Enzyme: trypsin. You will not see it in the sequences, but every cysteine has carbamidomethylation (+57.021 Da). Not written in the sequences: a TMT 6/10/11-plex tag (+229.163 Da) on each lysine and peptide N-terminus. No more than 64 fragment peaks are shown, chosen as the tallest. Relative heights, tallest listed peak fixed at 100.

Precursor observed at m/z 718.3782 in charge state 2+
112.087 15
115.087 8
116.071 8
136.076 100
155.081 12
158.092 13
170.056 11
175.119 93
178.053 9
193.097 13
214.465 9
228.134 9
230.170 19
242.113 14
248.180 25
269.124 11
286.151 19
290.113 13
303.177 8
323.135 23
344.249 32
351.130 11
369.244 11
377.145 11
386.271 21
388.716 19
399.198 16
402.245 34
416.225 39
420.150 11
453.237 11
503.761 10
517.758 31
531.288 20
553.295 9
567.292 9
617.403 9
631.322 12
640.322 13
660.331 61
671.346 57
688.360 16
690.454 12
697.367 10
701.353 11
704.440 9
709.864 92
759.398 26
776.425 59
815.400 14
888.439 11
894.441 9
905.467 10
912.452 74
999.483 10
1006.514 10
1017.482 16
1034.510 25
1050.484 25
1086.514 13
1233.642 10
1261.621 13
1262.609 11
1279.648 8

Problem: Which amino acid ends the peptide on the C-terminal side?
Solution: Arginine (R).

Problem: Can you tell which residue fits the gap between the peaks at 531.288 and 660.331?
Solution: For a gap of 129.043, the match is glutamate (E), with residue mass 129.043.

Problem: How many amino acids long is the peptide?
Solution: 9 residues.

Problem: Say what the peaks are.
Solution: 175.119 = y1 | 303.177 = y2 | 402.245 = y3 | 531.288 = y4 | 660.331 = y5 | 1050.484 = y8 | 386.271 = b1 | 776.425 = b4 | 388.716 = b4^2 | 905.467 = b5 | 453.237 = b5^2 | 1034.510 = b6 | 517.758 = b6^2 | 567.292 = b7^2 | 631.322 = b8^2 | 158.092 = y1-17 | 286.151 = y2-17 | 759.398 = b4-17 | 888.439 = b5-17 | 1017.482 = b6-17 | 1006.514 = a6 | 709.864 = parent-17^2 | 228.134 = internal VQ | 112.087 = Imm-R-17 | 230.170 = cleaved tag

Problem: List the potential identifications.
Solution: RFQDEEVQR
Conf.: very high
Close rivals: none found

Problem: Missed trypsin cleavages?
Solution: n = 1; after R1.

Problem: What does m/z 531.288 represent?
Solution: The m/z 531.288 peak is y4, meaning the last 4 residues (EVQR), charge 1+.